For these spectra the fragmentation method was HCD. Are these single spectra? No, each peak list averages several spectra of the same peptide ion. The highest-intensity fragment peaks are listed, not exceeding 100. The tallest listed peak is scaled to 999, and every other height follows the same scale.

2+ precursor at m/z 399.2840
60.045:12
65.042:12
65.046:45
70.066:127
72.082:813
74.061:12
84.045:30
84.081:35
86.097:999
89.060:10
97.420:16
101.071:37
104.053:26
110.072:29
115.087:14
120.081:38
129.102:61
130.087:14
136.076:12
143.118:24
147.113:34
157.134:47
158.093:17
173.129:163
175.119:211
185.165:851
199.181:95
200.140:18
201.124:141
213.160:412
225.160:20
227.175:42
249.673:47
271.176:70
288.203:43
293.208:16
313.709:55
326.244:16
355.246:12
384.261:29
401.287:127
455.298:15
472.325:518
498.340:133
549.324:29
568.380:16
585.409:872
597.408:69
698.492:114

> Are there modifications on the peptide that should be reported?
No modifications to list.

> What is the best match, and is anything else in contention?
#1 VLIALIR 0.99

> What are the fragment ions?
175.12 [y(1)], 288.20 [y(2)], 401.29 [y(3)], 472.33 [y(4)], 585.41 [y(5)], 293.21 [y(5)^2], 698.49 [y(6)], 213.16 [b(2)], 326.24 [b(3)], 158.09 [y(1)-17], 271.18 [y(2)-17], 384.26 [y(3)-17], 455.30 [y(4)-17], 568.38 [y(5)-17], 185.17 [a(2)], 199.18 [internal LI-28], 227.18 [internal LI], 72.08 [imm V], 86.10 [imm L/I]

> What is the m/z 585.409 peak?
That's y(5) at m/z 585.409, in other words the last 5 residues (IALIR), charge 1+.

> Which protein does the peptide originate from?
Putative membrane protein insertion efficiency factor (yidD, P0A8C8), residues 11 to 17.

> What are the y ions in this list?
y1, y2, y3, y4, y5 and y6.

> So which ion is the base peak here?
What appears at m/z 86.097 is imm L/I, namely the immonium ion of leucine or isoleucine.